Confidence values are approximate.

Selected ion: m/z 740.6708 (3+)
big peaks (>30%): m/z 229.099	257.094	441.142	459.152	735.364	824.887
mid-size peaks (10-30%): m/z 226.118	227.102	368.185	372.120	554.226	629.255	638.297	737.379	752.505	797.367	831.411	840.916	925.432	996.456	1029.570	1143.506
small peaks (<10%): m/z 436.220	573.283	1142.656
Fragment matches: a2 = 229.099, b2 = 257.094, b3 = 372.120, y4 = 436.220, b4-H2O = 441.142, b4 = 459.152, b5-H2O = 554.226, y5 = 573.283, b6 = 629.255, y7 = 797.367, y15 2+ = 824.887, y8 = 925.432, y9 = 996.456
Best match: C[Pyro-carbamidomethyl]IDSLGIGFMFAQSHHSAMK
Posterior probability: 0.75
Other contenders: something unlisted (0.25)
Neutral mass: 2218.991 Da

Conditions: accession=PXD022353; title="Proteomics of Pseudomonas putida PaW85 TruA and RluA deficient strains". Species: Pseudomonas putida KT2440. Experimental condition: strain: PaW85 (KT2440 isogenic); material: whole cells; genotype: wild type; medium: M9 glucose + casamino acids; time: mid-log phase. The sample was digested using trypsin. Spectra were acquired on LTQ Orbitrap XL.